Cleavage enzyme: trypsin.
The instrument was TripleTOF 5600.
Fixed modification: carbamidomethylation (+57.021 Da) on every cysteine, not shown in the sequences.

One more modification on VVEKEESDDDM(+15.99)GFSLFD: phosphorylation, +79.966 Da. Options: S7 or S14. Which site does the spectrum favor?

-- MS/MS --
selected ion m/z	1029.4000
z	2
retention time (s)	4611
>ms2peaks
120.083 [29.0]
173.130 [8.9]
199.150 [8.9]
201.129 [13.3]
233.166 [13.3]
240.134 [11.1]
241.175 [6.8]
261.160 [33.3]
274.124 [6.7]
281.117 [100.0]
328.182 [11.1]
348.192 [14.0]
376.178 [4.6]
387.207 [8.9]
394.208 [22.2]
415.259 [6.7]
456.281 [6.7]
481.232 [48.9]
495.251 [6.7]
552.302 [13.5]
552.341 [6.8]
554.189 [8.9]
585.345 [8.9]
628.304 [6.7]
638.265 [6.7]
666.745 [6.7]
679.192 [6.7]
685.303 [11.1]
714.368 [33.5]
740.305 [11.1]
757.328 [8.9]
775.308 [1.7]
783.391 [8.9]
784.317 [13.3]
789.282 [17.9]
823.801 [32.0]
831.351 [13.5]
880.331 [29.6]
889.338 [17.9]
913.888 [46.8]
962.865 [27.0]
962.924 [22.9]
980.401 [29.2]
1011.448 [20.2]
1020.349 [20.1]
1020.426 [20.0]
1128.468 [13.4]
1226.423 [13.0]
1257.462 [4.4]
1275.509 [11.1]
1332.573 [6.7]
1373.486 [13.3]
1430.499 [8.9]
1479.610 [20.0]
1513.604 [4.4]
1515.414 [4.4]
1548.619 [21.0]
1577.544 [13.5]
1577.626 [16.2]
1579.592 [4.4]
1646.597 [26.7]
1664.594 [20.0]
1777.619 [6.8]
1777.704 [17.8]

S7 bears the modification, and the peptide is VVEKEES(+79.97)DDDM(+15.99)GFSLFD. Agreement with y4 at 481.232, b13 2+ at 789.282 and b13 at 1577.544 is found for S7 but not for S14.

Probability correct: 99%
Assigned peaks: imm F at 120.083 | int(LF-CO) at 233.166 | int(LF) at 261.160 | y2 at 281.117 | b3 at 328.182 | int(FSL) at 348.192 | b4 at 456.281 | y4 at 481.232 | y5 at 628.304 | b11-H3PO4 2+ at 638.265 | b6 at 714.368 | b13-H3PO4 2+ at 740.305 | b7-H3PO4 at 783.391 | b13 2+ at 789.282 | b14-H2O 2+ at 823.801 | b15-H2O 2+ at 880.331 | b15 2+ at 889.338 | b16-H3PO4 2+ at 913.888 | b16 2+ at 962.865 | parent-H3PO4 2+ at 980.401 | b10-H3PO4 at 1128.468 | b10 at 1226.423 | b11-H3PO4 at 1275.509 | b11 at 1373.486 | b12 at 1430.499 | b13-H3PO4 at 1479.610 | b13 at 1577.544 | b14-H2O at 1646.597 | b14 at 1664.594 | b15 at 1777.704